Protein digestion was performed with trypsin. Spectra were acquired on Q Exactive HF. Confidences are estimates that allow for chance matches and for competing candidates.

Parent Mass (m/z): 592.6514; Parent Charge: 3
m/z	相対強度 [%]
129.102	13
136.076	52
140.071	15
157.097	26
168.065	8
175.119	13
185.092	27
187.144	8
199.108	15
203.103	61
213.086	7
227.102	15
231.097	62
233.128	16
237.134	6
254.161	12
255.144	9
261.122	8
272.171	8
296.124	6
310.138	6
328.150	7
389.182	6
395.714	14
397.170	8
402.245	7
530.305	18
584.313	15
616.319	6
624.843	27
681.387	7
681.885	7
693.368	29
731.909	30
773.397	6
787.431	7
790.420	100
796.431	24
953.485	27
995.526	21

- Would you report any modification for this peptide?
  No, none.

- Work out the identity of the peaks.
  175.119 -> y1+; 272.171 -> y2+; 584.313 -> y5+; 995.526 -> y9+; 624.843 -> y11++; 681.387 -> y12++; 731.909 -> y13++; 796.431 -> y14++; 185.092 -> b2+; 254.161 -> y2-H2O+; 255.144 -> y2-NH3+; 787.431 -> y14-H2O++; 296.124 -> b3-H2O+; 397.170 -> b4-H2O+; 157.097 -> a2+; 310.138 -> int(PET-H2O); 328.150 -> int(PET); 681.885 -> y12++ iso1

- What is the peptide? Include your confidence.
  {"SPETIPRPISNPSQPR": "99%"}

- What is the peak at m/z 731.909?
  The peak at m/z 731.909 is the ion y13++, which here means the last 13 residues (TIPRPISNPSQPR), charge 2+.

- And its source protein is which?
  ATP-dependent RNA helicase dhh1 (dhh1, A1D8G1, Neosartorya fischeri), residues 423 to 438 (not unique: other genes encoding it, 3).

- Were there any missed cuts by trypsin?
  None present.

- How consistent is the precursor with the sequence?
  Since the calculated m/z is 592.6515, the error works out to -0.1 ppm.